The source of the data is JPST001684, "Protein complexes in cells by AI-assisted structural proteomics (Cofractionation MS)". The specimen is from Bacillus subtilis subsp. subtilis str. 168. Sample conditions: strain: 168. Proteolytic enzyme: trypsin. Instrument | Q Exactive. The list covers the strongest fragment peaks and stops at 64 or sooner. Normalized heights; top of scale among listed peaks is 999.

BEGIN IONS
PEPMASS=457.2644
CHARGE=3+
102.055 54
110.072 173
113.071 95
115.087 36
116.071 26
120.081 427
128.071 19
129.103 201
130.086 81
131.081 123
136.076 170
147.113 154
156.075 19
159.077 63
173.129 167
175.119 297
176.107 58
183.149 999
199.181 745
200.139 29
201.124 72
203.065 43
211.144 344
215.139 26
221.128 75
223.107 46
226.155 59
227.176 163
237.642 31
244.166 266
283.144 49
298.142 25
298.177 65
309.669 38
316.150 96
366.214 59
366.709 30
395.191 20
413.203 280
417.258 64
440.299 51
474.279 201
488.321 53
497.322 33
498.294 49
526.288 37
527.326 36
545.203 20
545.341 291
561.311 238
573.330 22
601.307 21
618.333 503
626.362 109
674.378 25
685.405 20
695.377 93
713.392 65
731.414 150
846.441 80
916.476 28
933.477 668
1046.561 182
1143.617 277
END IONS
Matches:
* LLPLSDLGSGGGKR 0.99
Mods: none | Calculated monoisotopic mass: 1368.7725 Da | Precursor error: -0.8 ppm | Intensity explained: 65% | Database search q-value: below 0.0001 | Protein match: ATP synthase gamma chain (atpG, P37810) | Location: 188-201 | Neutral mass: 1368.771 Da | Residues whose order the peaks leave open: G11-K13
Labelled peaks: 175.12 -> y1, 417.26 -> y4, 474.28 -> y5, 237.64 -> y5++, 561.31 -> y6, 618.33 -> y7, 309.67 -> y7++, 731.41 -> y8, 366.21 -> y8++, 846.44 -> y9, 933.48 -> y10, 1046.56 -> y11, 1143.62 -> y12, 227.18 -> b2, 601.31 -> y7-NH3, 199.18 -> a2, 173.13 -> internal-LS-CO, 183.15 -> internal-LP-CO, 201.12 -> internal-LS, 203.07 -> internal-SD, 211.14 -> internal-LP, 298.14 -> internal-LSD-H2O, 298.18 -> internal-PLS, 316.15 -> internal-LSD, 413.20 -> internal-PLSD, 526.29 -> internal-PLSDL